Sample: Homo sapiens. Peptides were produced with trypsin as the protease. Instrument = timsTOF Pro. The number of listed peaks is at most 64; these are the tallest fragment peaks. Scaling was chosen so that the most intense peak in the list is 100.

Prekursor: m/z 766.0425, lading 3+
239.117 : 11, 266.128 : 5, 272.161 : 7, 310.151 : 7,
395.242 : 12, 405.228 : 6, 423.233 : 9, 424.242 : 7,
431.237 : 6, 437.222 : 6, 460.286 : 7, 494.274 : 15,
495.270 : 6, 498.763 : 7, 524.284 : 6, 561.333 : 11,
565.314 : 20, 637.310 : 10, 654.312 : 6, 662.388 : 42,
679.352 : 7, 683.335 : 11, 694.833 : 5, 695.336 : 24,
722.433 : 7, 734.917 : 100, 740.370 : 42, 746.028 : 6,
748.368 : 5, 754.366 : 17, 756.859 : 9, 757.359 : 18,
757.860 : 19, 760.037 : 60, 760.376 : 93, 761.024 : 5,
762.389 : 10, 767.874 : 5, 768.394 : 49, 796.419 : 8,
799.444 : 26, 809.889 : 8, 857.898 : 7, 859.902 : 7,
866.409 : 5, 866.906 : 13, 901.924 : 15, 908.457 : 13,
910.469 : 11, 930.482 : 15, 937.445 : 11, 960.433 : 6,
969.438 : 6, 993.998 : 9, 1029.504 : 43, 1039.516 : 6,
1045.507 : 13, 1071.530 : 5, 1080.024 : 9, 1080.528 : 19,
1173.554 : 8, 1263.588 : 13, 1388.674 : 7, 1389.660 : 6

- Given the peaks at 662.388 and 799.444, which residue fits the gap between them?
  The gap comes to 137.056. The residue that fits is histidine (H), residue mass 137.059.

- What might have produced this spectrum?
  HTALAANTQSQQN[Deamidated]MHTTTLAR
Confidence in the match: near certain

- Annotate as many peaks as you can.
  239.12 b2 | 272.16 y5-H2O++ | 310.15 b3 | 395.24 a4 | 405.23 b4-H2O | 423.23 b4 | 460.29 y4 | 494.27 b5 | 561.33 y5 | 565.31 b6 | 662.39 y6 | 679.35 b7 | 694.83 y12++ | 760.04 parent-H2O+++ | 760.38 parent-NH3+++ | 762.39 b8-H2O | 799.44 y7 | 857.90 y15-NH3++ | 866.41 y15++ | 901.92 y16++ | 908.46 b9 | 930.48 y8 | 937.45 y17++ | 960.43 b18-H2O++ | 969.44 b18++ | 994.00 y18++ | 1029.50 y19++ | 1045.51 y9 | 1071.53 y20-NH3++ | 1080.02 y20++ | 1080.53 y20++ M+1 | 1173.55 y10 | 1388.67 y12

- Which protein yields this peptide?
  WD repeat-containing protein 7 (WDR7, Q9Y4E6), residues 1281 to 1301.

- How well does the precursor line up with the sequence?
  A theoretical m/z of 766.0415 puts the error at +1.3 ppm.

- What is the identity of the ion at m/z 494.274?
  The m/z 494.274 peak is b5, meaning the first 5 residues (HTALA), charge 1+.

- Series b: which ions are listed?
  b2, b3, b4, b5, b6, b7, b9 and b18.